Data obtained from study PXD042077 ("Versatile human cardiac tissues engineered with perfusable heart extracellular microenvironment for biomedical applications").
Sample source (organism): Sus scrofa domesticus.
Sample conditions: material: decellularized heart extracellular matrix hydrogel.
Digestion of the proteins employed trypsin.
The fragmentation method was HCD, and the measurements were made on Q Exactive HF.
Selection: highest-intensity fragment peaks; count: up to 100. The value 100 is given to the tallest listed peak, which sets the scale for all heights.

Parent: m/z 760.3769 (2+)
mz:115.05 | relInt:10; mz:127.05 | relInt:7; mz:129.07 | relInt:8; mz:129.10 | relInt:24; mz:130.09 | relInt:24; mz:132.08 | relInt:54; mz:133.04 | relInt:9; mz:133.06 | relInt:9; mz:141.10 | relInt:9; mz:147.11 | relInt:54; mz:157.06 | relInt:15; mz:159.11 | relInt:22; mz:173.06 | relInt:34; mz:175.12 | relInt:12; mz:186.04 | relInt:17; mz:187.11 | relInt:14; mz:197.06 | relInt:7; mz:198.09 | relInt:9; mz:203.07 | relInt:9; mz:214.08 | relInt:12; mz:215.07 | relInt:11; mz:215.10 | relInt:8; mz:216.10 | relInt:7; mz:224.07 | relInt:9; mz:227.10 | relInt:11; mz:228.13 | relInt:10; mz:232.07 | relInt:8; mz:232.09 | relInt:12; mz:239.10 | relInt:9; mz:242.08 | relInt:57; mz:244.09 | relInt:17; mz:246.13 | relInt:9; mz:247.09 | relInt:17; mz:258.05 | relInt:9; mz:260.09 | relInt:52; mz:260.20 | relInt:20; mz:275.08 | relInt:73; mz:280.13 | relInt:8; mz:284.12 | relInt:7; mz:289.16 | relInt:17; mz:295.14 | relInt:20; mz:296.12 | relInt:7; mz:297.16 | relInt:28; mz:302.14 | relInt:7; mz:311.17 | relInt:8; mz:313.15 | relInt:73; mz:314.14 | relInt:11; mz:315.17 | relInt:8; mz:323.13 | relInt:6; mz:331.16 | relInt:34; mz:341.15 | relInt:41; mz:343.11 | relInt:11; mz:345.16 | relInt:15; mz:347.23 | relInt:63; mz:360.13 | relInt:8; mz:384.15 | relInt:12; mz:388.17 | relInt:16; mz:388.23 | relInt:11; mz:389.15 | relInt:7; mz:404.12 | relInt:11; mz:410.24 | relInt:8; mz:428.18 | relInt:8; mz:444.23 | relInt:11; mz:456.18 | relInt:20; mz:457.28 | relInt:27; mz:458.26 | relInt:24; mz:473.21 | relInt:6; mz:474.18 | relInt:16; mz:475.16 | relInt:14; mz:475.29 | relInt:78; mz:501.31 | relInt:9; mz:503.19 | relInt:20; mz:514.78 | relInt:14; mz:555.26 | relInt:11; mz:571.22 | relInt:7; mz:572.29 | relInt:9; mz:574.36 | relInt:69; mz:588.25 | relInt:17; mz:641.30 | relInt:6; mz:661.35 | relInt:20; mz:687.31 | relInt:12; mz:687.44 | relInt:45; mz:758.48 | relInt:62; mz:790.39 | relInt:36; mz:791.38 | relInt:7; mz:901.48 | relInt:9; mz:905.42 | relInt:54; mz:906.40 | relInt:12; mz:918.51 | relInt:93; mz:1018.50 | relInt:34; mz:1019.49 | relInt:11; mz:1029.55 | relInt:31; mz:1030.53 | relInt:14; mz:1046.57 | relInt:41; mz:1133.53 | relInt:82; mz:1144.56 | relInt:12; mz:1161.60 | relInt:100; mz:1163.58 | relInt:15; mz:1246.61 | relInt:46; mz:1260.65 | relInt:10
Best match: GDSVDQC[Carbamidomethyl]ALVQSIK (confidence 99%)
Chemical formula: C62H106N18O24S
Calculated mass: 1518.7348 Da
Mass error: +2.9 ppm
Explained intensity: 56%
Bonds covered: 12 of 13
Observed mass: 1518.739 Da
Residues whose order the peaks leave open: G1-D2
Identified fragments: y1-H2O (129.10), y1-NH3 (130.09), C(cam) immonium (133.04), y1 (147.11), internal SV-CO (159.11), b2 (173.06), internal SV (187.11), internal QS-H2O (198.09), internal DS (203.07), internal VD (215.10), internal QS (216.10), internal VQ (228.13), internal C[Carbamidomethyl]A (232.07), a3 (232.09), b3-H2O (242.08), internal DQ (244.09), b3 (260.09), y2 (260.20), internal DSV-H2O (284.12), internal VQS-H2O (297.16), internal DSV (302.14), internal VQS (315.17), b4-H2O (341.15), internal C[Carbamidomethyl]AL (345.16), y3 (347.23), internal QC[Carbamidomethyl]A (360.13), internal DQC[Carbamidomethyl] (404.12), internal C[Carbamidomethyl]ALV (444.23), b5-H2O (456.18), y4-H2O (457.28), y4-NH3 (458.26), b5 (474.18), internal DQC[Carbamidomethyl]A (475.16), y4 (475.29), y9-H2O(2+) (514.78), y5 (574.36), y6 (687.44), y7 (758.48), y8-NH3 (901.48), y8 (918.51), y9-NH3 (1029.55), y9 (1046.57), y10-NH3 (1144.56), y10 (1161.60), y11 (1260.65)
Probably co-isolated: NC[Carbamidomethyl]IDIDEC[Carbamidomethyl]LVNR, charge 2, m/z 760.85; its peaks: y1 (175.12), b2 (275.08), y2 (289.16), b3 (388.17), y3 (388.23), y4 (501.31), b4 (503.19), y5 (661.35), y6 (790.39), y7 (905.42), y8 (1018.50), y9 (1133.53), y10 (1246.61)